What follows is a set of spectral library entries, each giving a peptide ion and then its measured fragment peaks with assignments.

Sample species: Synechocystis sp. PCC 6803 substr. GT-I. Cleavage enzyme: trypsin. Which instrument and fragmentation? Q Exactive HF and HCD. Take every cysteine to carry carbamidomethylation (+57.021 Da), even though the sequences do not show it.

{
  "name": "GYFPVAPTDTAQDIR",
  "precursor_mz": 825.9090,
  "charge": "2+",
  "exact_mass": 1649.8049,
  "msms": {"120.08": [351, "imm F"],"129.10": 20,"136.08": [59, "imm Y"],"147.11": 22,"169.13": [268, "internal-PV-CO"],"175.12": [43, "y1"],"193.10": [99, "a2"],"197.13": [234, "internal-PV"],"210.03": 22,"214.16": 34,"217.13": [10, "internal-FP-CO"],"221.09": [122, "b2"],"245.13": [42, "internal-FP"],"268.17": [274, "internal-PVA"],"277.15": 26,"288.20": [278, "y2"],"292.13": 21,"304.19": 14,"310.18": 28,"318.11": 13,"323.14": 44,"344.20": [39, "internal-FPV"],"368.16": [78, "b3"],"371.17": 23,"387.24": 27,"389.19": 19,"399.17": 22,"415.23": [52, "internal-FPVA"],"437.22": [20, "a4"],"439.20": 11,"460.26": 22,"465.22": [38, "b4"],"482.22": 11,"488.25": 40,"493.24": 10,"508.75": [123, "y9²⁺"],"535.27": [11, "y10-H2O²⁺"],"544.27": [123, "y10²⁺"],"564.28": [27, "b5"],"590.30": 12,"602.33": [25, "y5"],"607.32": [70, "a6"],"633.33": [10, "y12-H2O²⁺"],"635.32": [59, "b6"],"642.33": [201, "y12²⁺"],"703.37": [87, "y6"],"715.87": [86, "y13²⁺"],"729.31": 11,"800.34": 21,"818.40": [40, "y7"],"919.45": [60, "y8"],"972.47": 10,"996.47": 36,"998.49": [12, "y9-H2O"],"999.48": [12, "y9-NH3"],"1016.50": [1000, "y9"],"1087.54": [428, "y10"],"1186.61": [109, "y11"],"1227.51": 12,"1283.66": [391, "y12"]}
}
Conf.: near certain, 99%

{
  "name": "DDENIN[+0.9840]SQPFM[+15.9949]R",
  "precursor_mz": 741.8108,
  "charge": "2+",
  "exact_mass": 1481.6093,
  "msms": {"175.12": [129, "y1"],"185.06": 115,"185.13": 62,"197.13": 79,"200.14": [112, "internal-NI-CO"],"203.07": [147, "a2"],"210.44": 76,"216.10": [38, "internal-SQ"],"226.08": [121, "internal-EN-H2O"],"228.13": [62, "internal-NI"],"231.06": [416, "b2"],"244.09": [246, "internal-EN"],"245.08": [60, "internal-DE"],"294.14": 30,"296.20": 37,"322.15": [53, "y2"],"342.09": [99, "b3-H2O"],"359.12": [60, "internal-DEN"],"360.10": [355, "b3"],"387.12": 34,"411.12": 39,"428.17": 37,"429.12": 82,"436.22": 38,"436.72": 71,"446.15": [44, "a4"],"456.14": [113, "b4-H2O"],"457.12": [98, "b4-NH3"],"469.22": [44, "y3"],"474.15": [524, "b4"],"502.28": [378, "y4-CH4SO"],"524.20": 49,"541.23": 30,"542.21": 138,"549.25": [30, "y4-NH3"],"559.24": [73, "a5"],"566.28": [732, "y4"],"569.22": [32, "b5-H2O"],"570.20": [60, "b5-NH3"],"587.23": [238, "b5"],"630.33": [91, "y5-CH4SO"],"677.31": [33, "y5-NH3"],"694.33": [143, "y5"],"717.37": [179, "y6-CH4SO"],"781.37": [225, "y6"],"814.39": 44,"815.37": 52,"831.41": 118,"832.40": [657, "y7-CH4SO"],"850.39": 35,"871.43": 87,"872.43": 188,"873.43": 197,"878.38": [65, "y7-H2O"],"879.37": [64, "y7-NH3"],"895.41": 137,"896.39": [1000, "y7"],"945.48": [135, "y8-CH4SO"],"991.47": [30, "y8-H2O"],"1009.48": [184, "y8"],"1059.53": [62, "y9-CH4SO"],"1123.52": [77, "y9"],"1167.62": 36,"1168.62": 53}
}
Conf.: near certain, 99%